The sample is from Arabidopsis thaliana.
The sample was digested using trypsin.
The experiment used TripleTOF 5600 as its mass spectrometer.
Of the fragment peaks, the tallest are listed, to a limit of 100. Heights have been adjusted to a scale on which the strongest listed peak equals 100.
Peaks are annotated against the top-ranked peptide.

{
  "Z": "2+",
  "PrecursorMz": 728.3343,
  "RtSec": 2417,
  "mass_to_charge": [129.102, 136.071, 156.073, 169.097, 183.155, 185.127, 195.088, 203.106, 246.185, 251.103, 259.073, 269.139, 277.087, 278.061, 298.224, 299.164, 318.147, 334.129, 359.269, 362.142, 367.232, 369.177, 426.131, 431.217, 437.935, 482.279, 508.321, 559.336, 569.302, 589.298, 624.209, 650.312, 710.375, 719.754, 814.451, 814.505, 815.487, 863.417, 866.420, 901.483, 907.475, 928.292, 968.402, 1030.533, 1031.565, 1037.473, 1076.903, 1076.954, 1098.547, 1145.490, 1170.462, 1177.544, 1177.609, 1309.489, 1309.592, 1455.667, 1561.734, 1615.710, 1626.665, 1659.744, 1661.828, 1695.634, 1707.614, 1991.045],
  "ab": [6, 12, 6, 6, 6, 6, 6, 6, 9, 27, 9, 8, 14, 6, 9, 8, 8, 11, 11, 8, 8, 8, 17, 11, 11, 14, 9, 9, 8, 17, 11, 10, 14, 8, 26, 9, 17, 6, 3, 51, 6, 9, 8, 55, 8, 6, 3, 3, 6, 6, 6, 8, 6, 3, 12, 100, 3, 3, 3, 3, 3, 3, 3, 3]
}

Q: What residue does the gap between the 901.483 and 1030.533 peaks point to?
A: gap=129.050; residue=glutamate (E); residue mass=129.043

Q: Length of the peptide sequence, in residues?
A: 13 residues.

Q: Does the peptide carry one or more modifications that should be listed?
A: Yes. Reportable: oxidation on M3.

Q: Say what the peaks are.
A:
| m/z | ion |
|---|---|
| 129.102 | y1-H2O |
| 246.185 | y2 |
| 251.103 | a2 |
| 359.269 | y3 |
| 369.177 | int PAAE |
| 426.131 | b3 |
| 559.336 | y5 |
| 589.298 | y11^2 |
| 624.209 | b5-H2O |
| 814.451 | y8 |
| 901.483 | y9 |
| 1030.533 | y10 |
| 1455.667 | precursor |

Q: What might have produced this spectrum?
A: DYM(+15.99)ESSPAAELVK
How sure: secure
Alternatives: none found

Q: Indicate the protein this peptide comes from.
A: Phosphoenolpyruvate carboxylase 2 (PPC2, Q5GM68), residues 921 to 933; it is shared, with other genes numbering 2.

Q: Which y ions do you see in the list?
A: y2, y3, y5, y8, y9, y10 and y11.

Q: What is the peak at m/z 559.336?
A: Ion: y5. m/z: 559.336. Corresponds to the last 5 residues (AELVK), charge 1+.